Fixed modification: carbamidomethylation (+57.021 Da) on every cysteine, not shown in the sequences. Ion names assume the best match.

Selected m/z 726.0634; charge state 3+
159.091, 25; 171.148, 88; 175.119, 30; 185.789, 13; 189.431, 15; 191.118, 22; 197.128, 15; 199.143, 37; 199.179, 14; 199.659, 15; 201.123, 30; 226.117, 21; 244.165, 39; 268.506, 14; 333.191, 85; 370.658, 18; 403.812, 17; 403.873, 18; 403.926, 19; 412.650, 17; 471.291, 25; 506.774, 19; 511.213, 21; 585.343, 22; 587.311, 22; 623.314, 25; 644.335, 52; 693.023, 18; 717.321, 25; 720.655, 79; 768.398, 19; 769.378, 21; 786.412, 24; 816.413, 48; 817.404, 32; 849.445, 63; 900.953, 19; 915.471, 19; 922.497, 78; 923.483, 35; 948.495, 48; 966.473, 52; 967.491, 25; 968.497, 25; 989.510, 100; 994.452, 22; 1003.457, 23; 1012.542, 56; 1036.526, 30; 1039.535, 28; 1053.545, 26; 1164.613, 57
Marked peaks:
333.191  y2 +WK
644.335  y5 +PVD
816.413  y7 +AT
1012.542  y9 +PV
506.774  y9^2
989.510  y18^2
199.143  b2 +VV
1036.526  b10
1164.613  b11 +K
922.497  b18^2
171.148  a2
159.091  immonium W
Proposed sequence: VVDSLQLTGTKPVATPVDWK plus a sodium ion in place of a proton (+21.982 Da), site not determined - 0.40 or other - 0.60

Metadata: Sample details: strain: C57BL/6J; material: feces; treatment: 20% casein protein diet. The proteins had been digested by trypsin. Fragmentation: HCD; instrument: Q Exactive HF.